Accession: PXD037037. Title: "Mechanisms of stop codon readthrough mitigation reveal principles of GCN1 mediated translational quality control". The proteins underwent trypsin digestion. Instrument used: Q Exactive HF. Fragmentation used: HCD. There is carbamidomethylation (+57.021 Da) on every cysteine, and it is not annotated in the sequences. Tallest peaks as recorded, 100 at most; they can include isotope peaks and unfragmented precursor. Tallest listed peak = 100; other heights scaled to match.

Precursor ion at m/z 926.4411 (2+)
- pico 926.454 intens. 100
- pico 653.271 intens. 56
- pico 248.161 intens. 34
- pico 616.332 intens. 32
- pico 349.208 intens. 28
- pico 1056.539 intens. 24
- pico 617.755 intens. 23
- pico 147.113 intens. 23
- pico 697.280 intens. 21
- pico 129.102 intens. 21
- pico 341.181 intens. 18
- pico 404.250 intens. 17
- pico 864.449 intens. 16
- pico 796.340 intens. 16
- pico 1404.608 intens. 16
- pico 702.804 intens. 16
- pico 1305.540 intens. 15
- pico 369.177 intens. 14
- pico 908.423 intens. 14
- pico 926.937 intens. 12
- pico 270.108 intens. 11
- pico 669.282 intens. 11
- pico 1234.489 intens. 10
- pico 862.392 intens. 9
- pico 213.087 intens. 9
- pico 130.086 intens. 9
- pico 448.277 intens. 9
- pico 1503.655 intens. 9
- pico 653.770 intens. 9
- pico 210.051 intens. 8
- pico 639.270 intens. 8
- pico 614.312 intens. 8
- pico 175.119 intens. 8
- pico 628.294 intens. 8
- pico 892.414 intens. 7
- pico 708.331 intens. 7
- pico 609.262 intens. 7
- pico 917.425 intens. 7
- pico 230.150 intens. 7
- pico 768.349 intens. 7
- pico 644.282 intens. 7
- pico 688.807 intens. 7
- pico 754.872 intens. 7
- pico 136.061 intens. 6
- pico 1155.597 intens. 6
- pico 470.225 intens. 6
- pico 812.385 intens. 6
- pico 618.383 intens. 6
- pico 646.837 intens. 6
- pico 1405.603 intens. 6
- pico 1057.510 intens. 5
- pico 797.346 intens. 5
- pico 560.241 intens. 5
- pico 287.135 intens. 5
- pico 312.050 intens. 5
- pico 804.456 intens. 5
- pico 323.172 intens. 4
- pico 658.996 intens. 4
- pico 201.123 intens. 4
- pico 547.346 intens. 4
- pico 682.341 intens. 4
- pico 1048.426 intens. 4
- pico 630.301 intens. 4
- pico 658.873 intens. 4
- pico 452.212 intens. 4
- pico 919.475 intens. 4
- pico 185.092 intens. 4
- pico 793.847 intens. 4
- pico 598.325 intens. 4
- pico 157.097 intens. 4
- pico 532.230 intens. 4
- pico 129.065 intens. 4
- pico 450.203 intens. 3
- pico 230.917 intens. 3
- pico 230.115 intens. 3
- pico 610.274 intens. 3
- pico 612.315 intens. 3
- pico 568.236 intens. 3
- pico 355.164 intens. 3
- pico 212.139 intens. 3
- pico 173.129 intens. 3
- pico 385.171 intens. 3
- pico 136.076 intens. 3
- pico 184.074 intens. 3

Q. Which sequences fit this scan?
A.
- LDDSEHVHDADAVVTTK (0.99)

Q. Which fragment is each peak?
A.
mz,ion
653.271,b12²⁺
248.161,y2
349.208,y3
1056.539,y10
617.755,b11²⁺
147.113,y1
697.280,b6
129.102,y1-H2O
796.340,b7
1404.608,b13
702.804,b13²⁺
1305.540,b12
669.282,a6
1234.489,b11
130.086,y1-NH3
448.277,y4
1503.655,b14
653.770,b12²⁺+i
917.425,precursor-H2O²⁺
230.150,y2-H2O
768.349,a7
754.872,y14²⁺
1155.597,y11
812.385,y15²⁺
618.383,y6
646.837,y12²⁺
1405.603,b13+i
797.346,b7+i
560.241,b10²⁺
804.456,y8
201.123,a2
547.346,y5
1048.426,b9
919.475,y9
793.847,b15-H2O²⁺

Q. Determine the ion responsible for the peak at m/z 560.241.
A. Ion: b10²⁺. m/z: 560.241. Corresponds to the first 10 residues (LDDSEHVHDA), charge 2+.

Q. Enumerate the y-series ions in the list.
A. y1, y2, y3, y4, y5, y6, y8, y9, y10, y11, y12, y14 and y15.